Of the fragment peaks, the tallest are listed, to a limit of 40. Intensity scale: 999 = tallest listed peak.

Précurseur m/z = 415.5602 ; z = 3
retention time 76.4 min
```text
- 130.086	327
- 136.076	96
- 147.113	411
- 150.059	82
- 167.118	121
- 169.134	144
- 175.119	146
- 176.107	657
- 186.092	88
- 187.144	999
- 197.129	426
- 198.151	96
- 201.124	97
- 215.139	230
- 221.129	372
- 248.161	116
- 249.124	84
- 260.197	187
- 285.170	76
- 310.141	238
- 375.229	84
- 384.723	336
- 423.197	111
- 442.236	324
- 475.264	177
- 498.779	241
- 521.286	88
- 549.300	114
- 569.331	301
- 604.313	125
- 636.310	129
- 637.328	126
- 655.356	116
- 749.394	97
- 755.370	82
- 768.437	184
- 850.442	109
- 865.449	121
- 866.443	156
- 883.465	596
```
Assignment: FTLDLH[+57.0215]VNTK (fair, 70%)
Assigned peaks: 130.086 y(1)-NH3; 147.113 y(1); 187.144 internal TL-CO; 197.129 internal TL-H2O; 215.139 internal TL; 221.129 a(2); 248.161 y(2); 249.124 b(2); 384.723 y(6)²⁺; 423.197 internal DLH[+57.0215]; 442.236 b(7)²⁺; 498.779 y(8)²⁺; 521.286 internal LH[+57.0215]VN; 549.300 y(9)²⁺; 655.356 y(5); 768.437 y(6); 866.443 y(7)-NH3; 883.465 b(7)

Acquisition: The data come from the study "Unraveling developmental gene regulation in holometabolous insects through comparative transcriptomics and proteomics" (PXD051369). organism=Bombyx mori. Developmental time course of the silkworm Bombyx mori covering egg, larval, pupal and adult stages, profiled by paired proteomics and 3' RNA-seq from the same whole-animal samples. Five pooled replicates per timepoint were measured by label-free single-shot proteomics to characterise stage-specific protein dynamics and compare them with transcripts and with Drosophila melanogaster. Experimental condition: material: whole animal; time: egg, freshly laid (white); stage: egg. Digestion of the proteins employed trypsin. Mass spectrometer Orbitrap Exploris 480, fragmentation HCD.